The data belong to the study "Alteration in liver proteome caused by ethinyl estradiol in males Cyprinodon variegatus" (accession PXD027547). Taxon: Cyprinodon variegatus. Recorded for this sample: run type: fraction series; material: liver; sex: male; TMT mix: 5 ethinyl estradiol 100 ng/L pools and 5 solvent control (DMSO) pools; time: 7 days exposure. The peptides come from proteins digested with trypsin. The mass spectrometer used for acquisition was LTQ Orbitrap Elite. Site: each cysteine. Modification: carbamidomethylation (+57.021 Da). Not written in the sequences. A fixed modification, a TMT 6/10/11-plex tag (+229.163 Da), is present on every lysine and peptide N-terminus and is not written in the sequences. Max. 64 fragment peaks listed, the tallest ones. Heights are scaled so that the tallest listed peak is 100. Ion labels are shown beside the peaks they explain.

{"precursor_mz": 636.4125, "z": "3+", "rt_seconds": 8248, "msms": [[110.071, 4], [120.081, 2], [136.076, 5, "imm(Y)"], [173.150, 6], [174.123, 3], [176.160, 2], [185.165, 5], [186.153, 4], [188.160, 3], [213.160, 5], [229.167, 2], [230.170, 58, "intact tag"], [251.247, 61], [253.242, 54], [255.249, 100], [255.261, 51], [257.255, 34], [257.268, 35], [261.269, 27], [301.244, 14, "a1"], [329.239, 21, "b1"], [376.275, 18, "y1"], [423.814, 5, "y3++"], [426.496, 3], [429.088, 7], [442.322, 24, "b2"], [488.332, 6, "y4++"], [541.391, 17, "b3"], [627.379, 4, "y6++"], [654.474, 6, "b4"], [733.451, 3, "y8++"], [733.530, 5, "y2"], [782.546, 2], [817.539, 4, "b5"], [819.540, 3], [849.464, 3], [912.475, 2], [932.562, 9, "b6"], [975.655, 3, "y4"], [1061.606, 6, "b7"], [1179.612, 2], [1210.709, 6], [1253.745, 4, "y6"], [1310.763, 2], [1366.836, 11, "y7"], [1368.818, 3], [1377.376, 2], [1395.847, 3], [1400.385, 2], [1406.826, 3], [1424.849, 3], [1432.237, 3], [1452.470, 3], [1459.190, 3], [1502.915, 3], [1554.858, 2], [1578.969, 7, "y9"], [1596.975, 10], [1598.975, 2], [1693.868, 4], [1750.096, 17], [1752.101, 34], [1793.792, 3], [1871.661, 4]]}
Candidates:
  VLVLYDELKK (confidence 0.50)
  VLVLYDEIKK (confidence 0.50)
These differ only by I and L, which have the same mass.